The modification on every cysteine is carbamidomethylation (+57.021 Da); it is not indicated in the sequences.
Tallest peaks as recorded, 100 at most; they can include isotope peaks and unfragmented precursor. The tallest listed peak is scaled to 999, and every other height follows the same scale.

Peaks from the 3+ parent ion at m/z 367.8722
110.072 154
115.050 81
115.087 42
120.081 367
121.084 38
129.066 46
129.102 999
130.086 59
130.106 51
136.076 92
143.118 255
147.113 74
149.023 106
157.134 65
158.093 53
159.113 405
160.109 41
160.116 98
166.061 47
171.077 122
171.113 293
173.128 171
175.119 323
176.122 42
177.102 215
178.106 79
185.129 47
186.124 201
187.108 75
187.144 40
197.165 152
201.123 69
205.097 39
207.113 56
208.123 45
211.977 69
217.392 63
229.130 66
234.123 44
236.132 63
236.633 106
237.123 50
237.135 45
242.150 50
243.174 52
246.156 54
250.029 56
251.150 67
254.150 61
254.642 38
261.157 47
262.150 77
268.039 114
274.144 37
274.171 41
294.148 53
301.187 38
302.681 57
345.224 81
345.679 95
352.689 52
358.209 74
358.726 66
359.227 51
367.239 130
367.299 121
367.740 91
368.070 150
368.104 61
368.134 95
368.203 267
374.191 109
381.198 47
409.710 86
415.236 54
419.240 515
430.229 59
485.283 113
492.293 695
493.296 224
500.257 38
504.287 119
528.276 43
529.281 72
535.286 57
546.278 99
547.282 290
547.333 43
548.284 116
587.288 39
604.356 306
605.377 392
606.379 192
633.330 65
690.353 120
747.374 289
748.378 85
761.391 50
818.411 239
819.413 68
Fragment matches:
ion	m/z
y1	175.119
y2	262.150
y3	504.287
y4	633.330
y5	690.353
y5^2	345.679
y6	747.374
y6^2	374.191
y7	818.411
y7^2	409.710
b2	171.113
y1-17	158.093
a2	143.118
y1 13C	176.122
y6 13C	748.378
y7 13C	819.413
Candidate: LGLAGGEK(gg)SR (prob. 99%)
PTMs: a diglycine remnant of ubiquitin on K8
Elemental formula: C45H80N16O16
Calculated monoisotopic mass: 1100.5938 Da
Mass error: +0.9 ppm
Bond coverage: 8 of 9
From protein: ADP-ribosylation factor-like protein 1 (A0A0F7SFW1)
Position in protein: 149-158
Measured neutral mass: 1100.595 Da
Order not shown by the fragments: L1-G2

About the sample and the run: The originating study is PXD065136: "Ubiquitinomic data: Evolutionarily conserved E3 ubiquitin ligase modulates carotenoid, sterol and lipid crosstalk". Sample from Phaffia rhodozyma. Experimental condition: strain: CBS 6938; genotype: wild type; material: cells; time: 12 h culture; extract: K-ε-GG ubiquitin remnant peptide enrichment. Digestion was done with trypsin. Measured on Q Exactive HF-X (HCD).